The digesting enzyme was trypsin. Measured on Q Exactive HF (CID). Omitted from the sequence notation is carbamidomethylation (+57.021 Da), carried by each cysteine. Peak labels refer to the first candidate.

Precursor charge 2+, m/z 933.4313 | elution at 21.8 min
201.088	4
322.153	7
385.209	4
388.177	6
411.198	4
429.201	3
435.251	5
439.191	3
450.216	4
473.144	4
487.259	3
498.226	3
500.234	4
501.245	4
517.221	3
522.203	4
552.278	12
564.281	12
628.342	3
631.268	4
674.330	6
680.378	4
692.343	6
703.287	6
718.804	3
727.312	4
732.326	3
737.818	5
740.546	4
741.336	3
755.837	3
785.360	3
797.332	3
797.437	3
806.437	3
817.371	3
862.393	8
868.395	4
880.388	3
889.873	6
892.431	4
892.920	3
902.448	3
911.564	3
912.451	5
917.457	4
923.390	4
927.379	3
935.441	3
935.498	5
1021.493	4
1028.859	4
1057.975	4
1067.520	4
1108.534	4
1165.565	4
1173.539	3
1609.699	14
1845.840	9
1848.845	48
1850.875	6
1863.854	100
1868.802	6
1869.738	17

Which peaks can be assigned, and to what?
y2 +M[+15.9949]R	322.15
y4 +EI	564.28
y5 +Q	692.34
y8 +SEL	1021.49
y9 +S	1108.53
y10 +G	1165.57
y13^2 +DSN	741.34
y15^2 +LE	862.39
b4	385.21
b5 +D	500.23
y5-CH4SO	628.34
y5-H2O	674.33
y7-NH3	917.46
y13-H2O^2	732.33
y14-NH3^2	797.33

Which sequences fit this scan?
AALEDSNGSSELQEIM[+15.9949]R
P(correct): 0.99

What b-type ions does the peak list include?
b4 and b5.

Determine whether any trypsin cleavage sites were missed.
None present.

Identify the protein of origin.
Epidermal growth factor receptor kinase substrate 8 (Eps8, Q08509), residues 781 to 797.

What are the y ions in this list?
y2, y4, y5, y8, y9, y10, y13 and y15.